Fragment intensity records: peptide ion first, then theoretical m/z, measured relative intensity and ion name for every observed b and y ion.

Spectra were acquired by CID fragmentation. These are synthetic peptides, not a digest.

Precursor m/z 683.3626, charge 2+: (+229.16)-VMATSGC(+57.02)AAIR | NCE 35
288.203;4[y2]  329.239;47[b1]  359.240;3[y3]  430.277;5[y4]  460.279;38[b2]  531.316;31[b3]
590.308;3[y5]  632.364;22[b4]  647.329;14[y6]  719.396;9[b5]  734.361;20[y7]  776.417;7[b6]
835.409;37[y8]  906.446;46[y9]  936.448;11[b7]  1007.485;15[b8]  1037.487;100[y10]  1078.522;35[b9]
1191.606;21[b10]

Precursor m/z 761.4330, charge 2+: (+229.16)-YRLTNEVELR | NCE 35
288.203;52[y2]  393.234;6[b1]  417.246;1[y3]  503.780;10[b6 2+]  516.314;26[y4]  549.335;8[b2]
553.314;5[b7 2+]  565.320;5[y9 2+]  617.835;20[b8 2+]  645.357;8[y5]  662.419;5[b3]  674.377;21[b9 2+]
860.447;8[y7]  877.509;6[b5]  973.531;10[y8]  1006.552;27[b6]  1105.620;9[b7]  1129.632;4[y9]
1234.663;100[b8]  1347.747;20[b9]

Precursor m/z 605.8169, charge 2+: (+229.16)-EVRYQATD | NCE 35
235.092;9[y2]  306.130;2[y3]  359.213;23[b1]  389.226;9[b4 2+]  453.256;35[b5 2+]  458.281;11[b2]
488.774;30[b6 2+]  539.298;100[b7 2+]  597.251;76[y5]  614.382;5[b3]  753.353;5[y6]  777.446;5[b4]
852.421;27[y7]  905.504;5[b5]  976.541;6[b6]

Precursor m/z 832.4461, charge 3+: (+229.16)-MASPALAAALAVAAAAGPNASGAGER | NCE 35
361.183;3[y3]  489.242;4[y5]  564.773;6[y13 2+]  576.274;7[y6]  600.292;18[y14 2+]  647.311;3[y7]
649.826;33[y15 2+]  685.345;21[y16 2+]  741.887;3[y17 2+]  777.405;1[y18 2+]  800.454;4[b6]  812.924;1[y19 2+]
858.406;48[y9]  871.491;1[b7]  915.428;100[y10]  940.503;7[y22 2+]  986.465;21[y11]  989.029;1[y23 2+]
1057.502;12[y12]  1068.064;3[y25 2+]  1128.539;6[y13]  1199.576;1[y14]  1296.755;3[b12]  1580.903;1[b16]

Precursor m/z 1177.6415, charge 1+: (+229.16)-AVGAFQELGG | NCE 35
400.276;8[b2]  457.297;12[b3]  528.334;20[b4]  675.403;24[b5]  778.373;1[y8]  803.461;36[b6]
877.441;4[y9]  932.504;100[b7]  1045.588;89[b8]  1102.609;53[b9]

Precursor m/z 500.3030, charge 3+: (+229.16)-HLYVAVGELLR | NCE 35
175.119;2[y1]  288.203;4[y2]  322.192;15[b3 2+]  343.713;7[y6 2+]  367.229;3[b1]  371.726;50[b4 2+]
379.232;3[y7 2+]  401.287;4[y3]  407.245;100[b5 2+]  428.766;6[y8 2+]  456.779;40[b6 2+]  480.313;8[b2]
485.290;20[b7 2+]  530.330;11[y4]  549.811;6[b8 2+]  587.351;67[y5]  606.353;7[b9 2+]  643.377;15[b3]
662.895;5[b10 2+]  686.420;23[y6]  742.445;8[b4]  757.457;20[y7]  813.482;13[b5]  856.525;7[y8]

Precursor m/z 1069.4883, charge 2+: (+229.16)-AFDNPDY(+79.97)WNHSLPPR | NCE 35
301.207;2[b1]  369.224;23[y3]  448.276;8[b2]  482.309;7[y4]  563.303;100[b3]  569.341;8[y5]
677.346;32[b4]  706.399;10[y6]  731.319;1[y11 2+]  774.398;3[b5]  785.322;2[b10 2+]  788.341;2[y12 2+]
820.442;10[y7]  828.838;1[b11 2+]  845.854;2[y13 2+]  885.380;1[b12 2+]  889.425;52[b6]  919.388;3[y14 2+]
933.906;3[b13 2+]  982.432;2[b14 2+]  1006.522;31[y8]  1132.455;6[b7]  1249.551;38[y9]  1318.534;4[b8]
1364.578;8[y10]  1432.577;6[b9]  1461.631;27[y11]  1569.636;5[b10]  1575.674;51[y12]  1656.668;2[b11]
1690.701;9[y13]  1769.752;12[b12]  1837.769;4[y14]  1866.805;1[b13]  1963.858;1[b14]

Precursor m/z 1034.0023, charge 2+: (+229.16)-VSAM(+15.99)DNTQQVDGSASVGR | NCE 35
329.239;2[b1]  633.331;100[y7]  634.343;22[b4]  748.358;25[y8]  749.370;30[b5]  847.427;5[y9]
863.413;2[b6]  975.485;5[y10]  1092.519;5[b8]  1204.592;5[y12]  1220.578;8[b9]  1318.635;40[y13]
1319.646;25[b10]  1433.661;2[y14]  1434.673;62[b11]  1738.766;8[y17]

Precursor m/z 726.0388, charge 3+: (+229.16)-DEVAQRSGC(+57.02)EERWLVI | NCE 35
345.197;20[b1]  464.756;10[b6 2+]  474.240;20[b2]  508.272;5[b7 2+]  573.308;20[b3]  616.798;10[b9 2+]
624.806;2[y10 2+]  644.345;44[b4]  681.319;61[b10 2+]  686.435;22[y5]  702.856;20[y11 2+]  745.841;37[b11 2+]
772.404;10[b5]  802.404;15[y13 2+]  815.477;100[y6]  823.891;5[b12 2+]  851.938;24[y14 2+]  916.460;56[y15 2+]
944.520;7[y7]  973.473;12[b14 2+]  1015.537;2[b7]  1161.572;5[y9]  1248.604;10[y10]

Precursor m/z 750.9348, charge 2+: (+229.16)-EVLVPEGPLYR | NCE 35
338.182;1[y2]  359.213;26[b1]  458.281;30[b2]  465.756;2[y8 2+]  548.319;3[y4]  571.365;63[b3]
605.341;92[y5]  670.434;100[b4]  734.383;2[y6]  767.486;1[b5]  831.436;83[y7]  896.529;40[b6]
930.504;21[y8]  953.551;7[b7]  1043.588;24[y9]  1142.657;19[y10]  1163.687;3[b9]  1326.751;3[b10]

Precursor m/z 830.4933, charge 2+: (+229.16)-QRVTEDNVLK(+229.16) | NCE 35
358.229;3[b1]  376.276;27[y1]  479.761;2[b6 2+]  489.360;16[y2]  514.330;6[b2]  536.783;3[b7 2+]
586.317;4[b8 2+]  588.428;5[y3]  613.398;2[b3]  642.859;5[b9 2+]  651.883;5[y9 2+]  702.471;96[y4]
714.446;2[b4]  817.498;13[y5]  843.489;16[b5]  946.541;2[y6]  958.516;100[b6]  1047.588;5[y7]
1072.558;4[b7]  1146.657;10[y8]  1171.627;8[b8]  1284.711;21[b9]  1302.758;7[y9]

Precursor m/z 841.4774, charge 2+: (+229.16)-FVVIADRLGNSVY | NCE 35
377.239;32[b1]  476.307;41[b2]  515.816;7[b7 2+]  539.246;1[y5]  572.358;3[b8 2+]  575.375;57[b3]
600.869;1[b9 2+]  652.330;2[y6]  653.362;1[y12 2+]  657.890;12[b10 2+]  688.460;44[b4]  701.406;24[b11 2+]
750.940;54[b12 2+]  759.497;66[b5]  808.431;100[y7]  874.524;62[b6]  923.458;38[y8]  994.495;41[y9]
1030.625;4[b7]  1107.579;41[y10]  1143.709;2[b8]  1206.648;47[y11]  1305.716;31[y12]